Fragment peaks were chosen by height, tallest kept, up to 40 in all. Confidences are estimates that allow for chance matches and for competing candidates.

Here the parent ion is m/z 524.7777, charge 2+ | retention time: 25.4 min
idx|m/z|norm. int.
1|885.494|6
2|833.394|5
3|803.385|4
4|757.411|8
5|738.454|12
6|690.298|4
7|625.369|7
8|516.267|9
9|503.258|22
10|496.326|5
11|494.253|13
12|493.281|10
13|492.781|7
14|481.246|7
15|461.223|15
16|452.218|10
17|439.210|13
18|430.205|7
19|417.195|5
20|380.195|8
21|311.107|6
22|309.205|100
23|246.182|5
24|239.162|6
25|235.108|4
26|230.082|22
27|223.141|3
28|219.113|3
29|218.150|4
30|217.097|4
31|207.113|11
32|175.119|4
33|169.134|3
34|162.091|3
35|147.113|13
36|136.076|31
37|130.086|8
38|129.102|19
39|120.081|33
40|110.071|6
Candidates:
1) YM(+15.99)IEHLVK - 99%
Chemical formula: C48H77N11O13S | Theoretical neutral mass: 1047.5423 Da | Precursor mass error: -1.4 ppm | Cleavages seen: 7 of 7 | Measured neutral mass: 1047.541 Da
Marked peaks:
m/z 110.071: imm(H)
m/z 129.102: y1-H2O
m/z 130.086: y1-NH3
m/z 136.076: imm(Y)
m/z 147.113: y1
m/z 246.182: y2
m/z 311.107: b2
m/z 380.195: internal IEH
m/z 492.781: precursor-CH4SO²⁺
m/z 493.281: internal IEHL
m/z 496.326: y4
m/z 516.267: precursor-NH3²⁺
m/z 625.369: y5
m/z 690.298: b5
m/z 738.454: y6
m/z 803.385: b6
m/z 885.494: y7

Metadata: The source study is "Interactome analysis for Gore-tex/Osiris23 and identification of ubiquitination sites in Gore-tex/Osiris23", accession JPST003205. The sample analysed here came from Drosophila melanogaster. S2 cells transfected with HA- or Flag-tagged Gox; RIPA lysis; immunoprecipitation with antibody magnetic beads; digestion; nanoLC C18 with LTQ-Orbitrap Velos Pro (CID, experiment 1) or Orbitrap Eclipse with Aurora column (HCD, experiments 2-3), data-dependent. Experimental condition: strain: Schneider 2 (S2) cells; material: cultured cells; medium: Sf-900II serum-free medium. Protein cleavage by trypsin.